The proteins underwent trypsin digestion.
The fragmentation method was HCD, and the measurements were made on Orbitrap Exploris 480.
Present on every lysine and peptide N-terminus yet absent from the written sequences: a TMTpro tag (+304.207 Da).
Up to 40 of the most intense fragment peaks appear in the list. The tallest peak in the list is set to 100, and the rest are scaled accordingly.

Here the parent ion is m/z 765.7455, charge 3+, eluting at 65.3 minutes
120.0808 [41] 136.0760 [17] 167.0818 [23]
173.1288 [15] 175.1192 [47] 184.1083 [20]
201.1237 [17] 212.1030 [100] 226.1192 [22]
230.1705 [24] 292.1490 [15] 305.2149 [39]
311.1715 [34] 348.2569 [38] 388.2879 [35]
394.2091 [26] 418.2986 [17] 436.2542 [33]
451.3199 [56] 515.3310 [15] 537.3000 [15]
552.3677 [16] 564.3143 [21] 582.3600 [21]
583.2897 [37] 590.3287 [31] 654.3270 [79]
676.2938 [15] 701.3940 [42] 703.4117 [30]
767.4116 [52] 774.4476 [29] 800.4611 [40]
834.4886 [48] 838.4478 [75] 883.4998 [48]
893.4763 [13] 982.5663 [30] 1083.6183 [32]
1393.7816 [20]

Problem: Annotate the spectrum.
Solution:
ion	m/z
y1	175.1192
intact tag	305.2149
int PNV	311.1715
b1	436.2542
y5	515.3310
b2	583.2897
b3-64	590.3287
b3	654.3270
y7	701.3940
b4-64	703.4117
b4	767.4116
b5-64	774.4476
y8	800.4611
b5	838.4478
y9-64	883.4998
y10-64	982.5663
y11-64	1083.6183
y14-64	1393.7816

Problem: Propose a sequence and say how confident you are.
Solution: MM[+15.9949]AIAPNVTVM[+15.9949]VGELVGAR
Confidence in the match: 0.95

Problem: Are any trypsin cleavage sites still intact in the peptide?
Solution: There are none.